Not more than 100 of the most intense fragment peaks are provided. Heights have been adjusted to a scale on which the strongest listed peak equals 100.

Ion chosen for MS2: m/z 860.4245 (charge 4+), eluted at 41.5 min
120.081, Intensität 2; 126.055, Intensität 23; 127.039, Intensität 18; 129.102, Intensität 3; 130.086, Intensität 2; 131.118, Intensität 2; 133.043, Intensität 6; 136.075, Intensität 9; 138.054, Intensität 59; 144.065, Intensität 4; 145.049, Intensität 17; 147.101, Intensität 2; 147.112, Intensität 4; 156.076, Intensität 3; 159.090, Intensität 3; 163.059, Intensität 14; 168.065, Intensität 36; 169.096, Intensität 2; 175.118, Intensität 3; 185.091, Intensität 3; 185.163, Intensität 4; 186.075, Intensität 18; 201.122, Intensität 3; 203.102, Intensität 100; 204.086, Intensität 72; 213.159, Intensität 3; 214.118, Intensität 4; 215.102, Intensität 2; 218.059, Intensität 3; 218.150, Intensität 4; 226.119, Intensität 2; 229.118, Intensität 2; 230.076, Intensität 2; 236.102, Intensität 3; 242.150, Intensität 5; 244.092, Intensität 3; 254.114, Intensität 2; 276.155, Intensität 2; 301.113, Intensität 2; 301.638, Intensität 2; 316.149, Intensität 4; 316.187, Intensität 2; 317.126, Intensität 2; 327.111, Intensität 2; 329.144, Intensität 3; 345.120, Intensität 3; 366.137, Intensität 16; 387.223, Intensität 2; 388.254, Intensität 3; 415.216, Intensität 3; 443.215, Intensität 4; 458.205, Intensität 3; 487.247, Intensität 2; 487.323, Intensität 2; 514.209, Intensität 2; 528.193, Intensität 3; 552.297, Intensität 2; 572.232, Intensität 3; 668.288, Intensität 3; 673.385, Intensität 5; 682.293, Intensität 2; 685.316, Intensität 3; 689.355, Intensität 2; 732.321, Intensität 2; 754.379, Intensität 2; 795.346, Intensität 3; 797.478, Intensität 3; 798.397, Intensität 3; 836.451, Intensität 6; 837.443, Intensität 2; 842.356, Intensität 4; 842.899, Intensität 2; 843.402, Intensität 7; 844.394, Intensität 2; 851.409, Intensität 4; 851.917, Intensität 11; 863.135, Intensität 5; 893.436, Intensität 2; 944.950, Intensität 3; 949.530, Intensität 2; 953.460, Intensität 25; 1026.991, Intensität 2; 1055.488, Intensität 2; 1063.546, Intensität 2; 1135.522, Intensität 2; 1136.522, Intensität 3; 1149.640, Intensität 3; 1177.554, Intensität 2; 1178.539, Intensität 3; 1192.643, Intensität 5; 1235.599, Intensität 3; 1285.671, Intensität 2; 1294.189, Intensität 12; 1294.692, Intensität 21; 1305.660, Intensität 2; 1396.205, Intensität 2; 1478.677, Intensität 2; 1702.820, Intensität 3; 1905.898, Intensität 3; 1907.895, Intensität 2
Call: LVTVHAYN[Glycan:HexNAc2Hex4]HTVSLIYGEVGLAK
Confidence: probable, 90%
Lower-ranked matches: none found
Molecular formula: C150H240N30O61
Backbone bonds with an ion: 9 of 21
Source protein: Mucin-2 (Fcgbpl1, E9PVG8)
Protein positions: 114-135
Taxon: Mus musculus
Fragment matches:
204.086 HexNAc oxonium
138.054 HexNAc fragment oxonium
168.065 HexNAc-2H2O oxonium
1294.692 Y1²⁺ M+1
186.075 HexNAc-H2O oxonium
366.137 HexHexNAc oxonium
1294.189 Y1²⁺
136.075 immonium Y
836.451 y8
673.385 y7
1192.643 Y0²⁺
242.150 internal-GLA
863.135 Y1³⁺
144.065 HexNAc fragment oxonium
147.112 y1
218.150 y2
185.163 a2
129.102 y1-H2O
388.254 y4
528.193 Hex2HexNAc oxonium
213.159 b2
1149.640 y11
201.122 y2-NH3
1305.660 b12-NH3
130.086 y1-NH3
949.530 y9
487.323 y5
229.118 internal-EV

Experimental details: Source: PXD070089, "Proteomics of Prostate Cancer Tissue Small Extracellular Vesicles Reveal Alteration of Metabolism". Sampled organism(s): Mus musculus. For digestion, trypsin was used. Which instrument and fragmentation? Q Exactive HF and HCD.